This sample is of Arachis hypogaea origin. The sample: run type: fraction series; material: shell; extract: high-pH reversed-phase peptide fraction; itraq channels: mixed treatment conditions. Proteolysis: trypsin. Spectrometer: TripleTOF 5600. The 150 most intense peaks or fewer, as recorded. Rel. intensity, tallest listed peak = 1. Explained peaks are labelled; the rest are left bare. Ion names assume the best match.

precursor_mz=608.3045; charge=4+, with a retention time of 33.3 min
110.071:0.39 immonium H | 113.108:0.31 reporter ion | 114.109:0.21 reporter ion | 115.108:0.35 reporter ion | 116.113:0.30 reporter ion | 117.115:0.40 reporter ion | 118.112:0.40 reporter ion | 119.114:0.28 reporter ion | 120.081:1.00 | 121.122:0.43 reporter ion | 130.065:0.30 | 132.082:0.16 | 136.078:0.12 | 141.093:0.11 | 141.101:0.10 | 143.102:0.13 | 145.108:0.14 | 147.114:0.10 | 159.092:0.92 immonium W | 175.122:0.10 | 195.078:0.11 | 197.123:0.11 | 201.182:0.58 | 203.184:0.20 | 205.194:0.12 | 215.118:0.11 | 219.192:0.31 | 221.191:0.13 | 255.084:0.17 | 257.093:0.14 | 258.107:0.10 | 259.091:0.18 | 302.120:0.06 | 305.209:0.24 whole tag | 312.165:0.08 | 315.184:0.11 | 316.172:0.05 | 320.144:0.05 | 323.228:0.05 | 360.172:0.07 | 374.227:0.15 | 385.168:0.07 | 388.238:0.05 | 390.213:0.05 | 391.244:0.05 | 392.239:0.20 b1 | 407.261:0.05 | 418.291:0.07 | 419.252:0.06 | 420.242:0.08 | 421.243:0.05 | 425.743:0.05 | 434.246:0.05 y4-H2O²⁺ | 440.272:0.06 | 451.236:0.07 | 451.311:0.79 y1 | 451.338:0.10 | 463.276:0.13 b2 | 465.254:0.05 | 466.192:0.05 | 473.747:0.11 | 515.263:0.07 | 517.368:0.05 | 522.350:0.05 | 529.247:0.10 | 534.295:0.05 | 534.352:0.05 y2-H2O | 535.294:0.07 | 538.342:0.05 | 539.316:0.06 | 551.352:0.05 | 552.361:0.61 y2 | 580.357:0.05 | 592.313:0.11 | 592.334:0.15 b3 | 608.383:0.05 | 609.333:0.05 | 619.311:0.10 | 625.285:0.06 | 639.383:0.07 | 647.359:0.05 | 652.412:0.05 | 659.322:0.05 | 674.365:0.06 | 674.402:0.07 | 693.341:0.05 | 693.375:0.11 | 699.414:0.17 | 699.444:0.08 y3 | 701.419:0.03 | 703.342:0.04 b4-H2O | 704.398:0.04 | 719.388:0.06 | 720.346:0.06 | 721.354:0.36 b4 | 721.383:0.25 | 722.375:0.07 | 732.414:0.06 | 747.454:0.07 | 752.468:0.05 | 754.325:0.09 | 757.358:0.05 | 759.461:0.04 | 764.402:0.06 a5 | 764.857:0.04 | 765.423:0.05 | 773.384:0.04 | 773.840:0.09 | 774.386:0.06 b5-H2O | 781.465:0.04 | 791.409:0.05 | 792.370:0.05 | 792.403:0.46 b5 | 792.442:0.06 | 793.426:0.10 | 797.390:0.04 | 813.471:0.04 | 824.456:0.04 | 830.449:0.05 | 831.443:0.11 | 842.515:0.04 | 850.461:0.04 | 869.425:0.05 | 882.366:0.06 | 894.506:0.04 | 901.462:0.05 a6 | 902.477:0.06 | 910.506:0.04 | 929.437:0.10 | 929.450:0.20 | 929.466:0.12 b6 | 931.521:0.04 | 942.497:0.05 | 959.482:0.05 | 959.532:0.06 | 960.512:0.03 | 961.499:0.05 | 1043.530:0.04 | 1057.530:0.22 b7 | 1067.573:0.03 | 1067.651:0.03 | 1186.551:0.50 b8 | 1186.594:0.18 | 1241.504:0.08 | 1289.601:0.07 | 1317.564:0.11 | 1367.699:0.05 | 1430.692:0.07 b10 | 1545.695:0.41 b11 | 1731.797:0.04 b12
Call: [iTRAQ8plex]-SAEEAHQEMLDWFTK[iTRAQ8plex]
Probability: 99%
PTMs: an iTRAQ 8-plex tag on the N-terminus and an iTRAQ 8-plex tag on K15
Calculated monoisotopic mass: 2429.2147 Da
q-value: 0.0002
Source protein: Dienelactone hydrolase domain-containing protein (Ahy_B04g069354, A0A444ZCC8)
Residues: 221-235
Precursor neutral mass: 2429.189 Da
Residues the ladder does not order: M9-L10